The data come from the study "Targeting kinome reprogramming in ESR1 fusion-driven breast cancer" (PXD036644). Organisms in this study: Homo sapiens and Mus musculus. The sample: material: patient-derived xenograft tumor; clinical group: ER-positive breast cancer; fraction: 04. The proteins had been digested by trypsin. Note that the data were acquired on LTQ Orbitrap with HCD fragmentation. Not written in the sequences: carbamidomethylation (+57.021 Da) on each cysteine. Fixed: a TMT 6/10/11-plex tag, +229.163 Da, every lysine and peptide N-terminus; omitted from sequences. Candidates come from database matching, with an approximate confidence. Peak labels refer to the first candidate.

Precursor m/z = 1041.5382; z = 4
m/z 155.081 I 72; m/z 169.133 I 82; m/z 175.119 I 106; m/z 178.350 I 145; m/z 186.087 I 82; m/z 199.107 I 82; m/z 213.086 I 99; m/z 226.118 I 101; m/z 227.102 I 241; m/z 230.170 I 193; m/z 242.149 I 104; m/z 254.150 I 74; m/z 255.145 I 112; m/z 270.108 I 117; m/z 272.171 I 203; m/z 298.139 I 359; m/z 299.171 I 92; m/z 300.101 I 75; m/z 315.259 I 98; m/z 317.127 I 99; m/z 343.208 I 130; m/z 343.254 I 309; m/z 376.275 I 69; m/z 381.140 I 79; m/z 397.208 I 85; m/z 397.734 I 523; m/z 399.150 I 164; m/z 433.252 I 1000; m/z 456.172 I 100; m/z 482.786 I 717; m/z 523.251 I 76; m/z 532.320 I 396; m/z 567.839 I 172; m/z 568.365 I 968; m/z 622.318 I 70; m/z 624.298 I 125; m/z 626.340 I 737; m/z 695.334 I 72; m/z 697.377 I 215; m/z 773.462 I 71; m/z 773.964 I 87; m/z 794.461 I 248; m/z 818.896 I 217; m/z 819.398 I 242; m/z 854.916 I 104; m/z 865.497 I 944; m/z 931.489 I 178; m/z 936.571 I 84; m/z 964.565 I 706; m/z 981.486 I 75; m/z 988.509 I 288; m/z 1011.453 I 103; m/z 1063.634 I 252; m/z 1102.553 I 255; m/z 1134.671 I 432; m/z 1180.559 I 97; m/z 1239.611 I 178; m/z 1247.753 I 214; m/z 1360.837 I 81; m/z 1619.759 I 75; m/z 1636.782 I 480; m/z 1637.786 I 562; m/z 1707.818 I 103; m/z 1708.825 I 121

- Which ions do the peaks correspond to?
  175.12 y1, 272.17 y2, 343.21 y3, 626.34 y5, 697.38 y6, 931.49 y8, 988.51 y9, 1102.55 y10, 1239.61 y11, 1636.78 y15, 818.90 y15^2, 1707.82 y16, 343.25 b1, 568.37 b3, 794.46 b5, 865.50 b6, 964.57 b7, 1063.63 b8, 1134.67 b9, 1247.75 b10, 1360.84 b11, 255.15 y2-17, 1619.76 y15-17, 315.26 a1, 936.57 a7, 155.08 internal-GP, 186.09 internal-QG, 199.11 internal-PE-28, 213.09 internal-PD, 226.12 internal-PQ, 227.10 internal-PE, 242.15 internal-LQ, 254.15 internal-GPV, 270.11 internal-PDG, 298.14 internal-PEA, 299.17 internal-LQG, 317.13 internal-QGM, 397.21 internal-PEAV, 399.15 internal-PDGE, 456.17 internal-PDGEG, 523.25 internal-PQPEA, 622.32 internal-PQPEAV, 230.17 intact tag, 819.40 y15^2 M+1, 1637.79 y15 M+1, 1708.83 y16 M+1

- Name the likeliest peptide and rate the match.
  LPQPEAVVALLQGMQPDGEGPVAPGGWHNGPHAPWAPR
Match confidence: 99%

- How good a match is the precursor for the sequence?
  That is an error of +1.8 ppm, since the calculated m/z is 1041.5363.

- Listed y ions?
  y1, y2, y3, y5, y6, y8, y9, y10, y11, y15 and y16.

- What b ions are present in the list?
  b1, b3, b5, b6, b7, b8, b9, b10 and b11.

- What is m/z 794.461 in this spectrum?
  Identity of m/z 794.461: b5 - the first 5 residues (LPQPE), charge 1+.